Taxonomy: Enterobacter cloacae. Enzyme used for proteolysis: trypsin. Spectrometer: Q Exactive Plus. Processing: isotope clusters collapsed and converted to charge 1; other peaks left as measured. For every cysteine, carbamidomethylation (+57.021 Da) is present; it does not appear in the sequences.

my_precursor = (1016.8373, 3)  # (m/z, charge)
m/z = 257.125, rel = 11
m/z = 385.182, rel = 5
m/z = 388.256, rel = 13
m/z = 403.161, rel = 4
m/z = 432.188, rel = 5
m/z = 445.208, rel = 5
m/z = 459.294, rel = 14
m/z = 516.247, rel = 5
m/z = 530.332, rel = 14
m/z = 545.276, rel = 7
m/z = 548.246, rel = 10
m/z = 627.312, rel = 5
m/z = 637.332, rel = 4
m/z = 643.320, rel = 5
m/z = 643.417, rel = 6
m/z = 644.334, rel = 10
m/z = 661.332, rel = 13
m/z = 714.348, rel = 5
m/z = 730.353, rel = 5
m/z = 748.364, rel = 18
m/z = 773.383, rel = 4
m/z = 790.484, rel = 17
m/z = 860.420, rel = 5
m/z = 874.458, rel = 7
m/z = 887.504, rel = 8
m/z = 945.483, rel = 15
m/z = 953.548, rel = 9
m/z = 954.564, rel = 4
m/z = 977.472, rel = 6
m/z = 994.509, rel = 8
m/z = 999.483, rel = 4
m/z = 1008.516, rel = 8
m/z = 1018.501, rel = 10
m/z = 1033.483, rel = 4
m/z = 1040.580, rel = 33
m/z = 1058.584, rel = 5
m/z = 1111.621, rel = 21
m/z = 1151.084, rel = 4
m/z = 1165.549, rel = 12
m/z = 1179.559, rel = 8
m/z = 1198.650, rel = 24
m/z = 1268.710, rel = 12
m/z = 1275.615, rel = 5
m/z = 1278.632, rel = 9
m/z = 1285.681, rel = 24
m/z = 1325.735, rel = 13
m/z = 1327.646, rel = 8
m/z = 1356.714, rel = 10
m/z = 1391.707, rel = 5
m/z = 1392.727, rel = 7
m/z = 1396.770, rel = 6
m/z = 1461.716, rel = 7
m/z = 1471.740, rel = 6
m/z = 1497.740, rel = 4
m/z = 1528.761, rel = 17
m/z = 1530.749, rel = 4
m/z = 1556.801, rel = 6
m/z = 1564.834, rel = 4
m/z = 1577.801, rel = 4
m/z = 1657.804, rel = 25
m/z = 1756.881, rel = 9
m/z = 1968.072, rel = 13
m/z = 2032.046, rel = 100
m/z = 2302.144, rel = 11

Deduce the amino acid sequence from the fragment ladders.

In neutral form, the 3+ precursor at m/z 1016.8373 has a mass of 3047.490 Da.

y series | from C-terminus | start H2O + H+ (19.018):
y(n) 388.256: +369.238 = residues left unassigned
y(n) 459.294: +71.038 = A
y(n) 530.332: +71.038 = A
y(n) 643.417: +113.085 = L/I
y(n) 790.484: +147.067 = F
y(n) 953.548: +163.064 = Y
y(n) 1040.580: +87.032 = S
y(n) 1111.621: +71.041 = A
y(n) 1198.650: +87.029 = S
y(n) 1285.681: +87.031 = S
y(n) 1356.714: +71.033 = A
y(n) 1471.740: +115.026 = D
y(n) 1528.761: +57.021 = G
y(n) 1657.804: +129.043 = E
y(n) 1756.881: +99.077 = V
From the last y ion to the intact peptide (MH+): 1291.62 = residues left unassigned

The b ions, taken from the N-terminus, build up from a proton (1.007):
b(n) 257.125: +256.118 = perhaps Q + Q
b(n) 385.182: +128.057 = Q
b(n) 548.246: +163.064 = Y
b(n) 661.332: +113.086 = L/I
b(n) 748.364: +87.032 = S
b(n) 1179.559: +431.195 = residues left unassigned
b(n) 1391.707: +212.148 = a gap that could be L/I + V

Between the cleavages of b 1179.559 and y 1756.881, by the precursor mass: 113.06 = L/I

These singly charged ions give only part of the sequence: [256.118 Da]QYLS[431.195 Da]LVEGDASSASYFLAA[369.238 Da]. Each L may be isoleucine.

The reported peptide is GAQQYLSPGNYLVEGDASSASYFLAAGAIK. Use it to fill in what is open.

- GAQ: calculated 256.117, observed 256.118
- PGNY: calculated 431.180, observed 431.195
- GAIK: calculated 369.238, observed 369.238
The peptide's calculated mass is 3047.488 Da.

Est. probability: 99%
Labelled peaks:
257.125,b3+
385.182,b4+
388.256,y4+
432.188,internal PGNY
459.294,y5+
530.332,y6+
545.276,internal PGNYL
548.246,b5+
643.320,b6-H2O+
643.417,y7+
661.332,b6+
730.353,b7-H2O+
748.364,b7+
790.484,y8+
953.548,y9+
1008.516,y20-NH3++
1040.580,y10+
1111.621,y11+
1151.084,y23++
1179.559,b11+
1198.650,y12+
1275.615,b12-NH3+
1285.681,y13+
1356.714,y14+
1391.707,b13+
1471.740,y15+
1528.761,y16+
1657.804,y17+
1756.881,y18+